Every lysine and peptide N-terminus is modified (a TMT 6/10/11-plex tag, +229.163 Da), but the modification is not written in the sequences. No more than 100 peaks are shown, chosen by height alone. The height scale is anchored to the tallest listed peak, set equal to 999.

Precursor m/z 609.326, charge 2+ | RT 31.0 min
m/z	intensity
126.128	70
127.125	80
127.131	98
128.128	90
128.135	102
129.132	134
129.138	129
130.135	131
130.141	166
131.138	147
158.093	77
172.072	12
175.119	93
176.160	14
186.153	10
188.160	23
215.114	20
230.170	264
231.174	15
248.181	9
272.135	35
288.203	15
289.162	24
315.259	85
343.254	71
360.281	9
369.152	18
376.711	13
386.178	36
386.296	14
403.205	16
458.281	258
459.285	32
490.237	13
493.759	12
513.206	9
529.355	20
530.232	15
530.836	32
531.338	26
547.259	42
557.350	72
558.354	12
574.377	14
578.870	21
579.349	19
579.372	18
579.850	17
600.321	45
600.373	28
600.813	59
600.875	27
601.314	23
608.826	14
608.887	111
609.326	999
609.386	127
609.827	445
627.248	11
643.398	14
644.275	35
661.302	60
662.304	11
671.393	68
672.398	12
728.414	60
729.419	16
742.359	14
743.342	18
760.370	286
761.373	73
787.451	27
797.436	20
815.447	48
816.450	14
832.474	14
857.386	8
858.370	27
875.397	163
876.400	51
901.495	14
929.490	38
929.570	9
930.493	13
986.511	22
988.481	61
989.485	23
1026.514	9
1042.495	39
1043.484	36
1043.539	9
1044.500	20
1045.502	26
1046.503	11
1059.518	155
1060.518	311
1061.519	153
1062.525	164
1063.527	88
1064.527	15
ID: IDVNGSNGGR
Reliability: 99%
Modified residues: only the fixed ones
Elemental formula: C46[13C]4H85N16[15N]O18
Calculated monoisotopic mass: 1216.6363 Da
Backbone bonds with an ion: 9 of 9
Precursor neutral mass: 1216.637 Da
Order not shown by the fragments: none
Peak labels:
y1	175.119
y3	289.162
y4	403.205
y5	490.237
y6	547.259
y7	661.302
y8	760.370
y9	875.397
b1	343.254
b2	458.281
b3	557.350
b4	671.393
b5	728.414
b6	815.447
b7	929.490
b8	986.511
b9	1043.539
y1-NH3	158.093
y2-NH3	215.114
y3-NH3	272.135
y4-NH3	386.178
y6-NH3	530.232
y7-NH3	644.275
y8-H2O	742.359
y8-NH3	743.342
y9-H2O	857.386
y9-NH3	858.370
b6-H2O	797.436
b9-NH3	1026.514
a1	315.259
a3	529.355
a4	643.398
a6	787.451
a7	901.495
p-H2O++	600.321
p-NH3++	600.813
p++	609.326
int(NG)	172.072
whole tag	230.170
tag reporter	126.128
tag reporter	127.125
tag reporter	127.131
tag reporter	128.128
tag reporter	128.135
tag reporter	129.132
tag reporter	129.138
tag reporter	130.135
tag reporter	130.141
tag reporter	131.138
whole tag iso1	231.174
b2 iso1	459.285
b3 iso1	558.354
p-NH3++ iso1	601.314
p++ iso1	609.827
y7 iso1	662.304
b4 iso1	672.398
b5 iso1	729.419
y8 iso1	761.373
b6 iso1	816.450
y9 iso1	876.400
b7 iso1	930.493

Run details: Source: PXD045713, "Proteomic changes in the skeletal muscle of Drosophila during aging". The sample is from Drosophila melanogaster. Sample details: run type: fraction series; strain: w1118; material: thorax (skeletal muscle), male; mixed conditions: age 1 week and 8 weeks; fraction: 14. Protease for the digest: trypsin. Peptides were fragmented with HCD and the spectra were recorded on Orbitrap Fusion.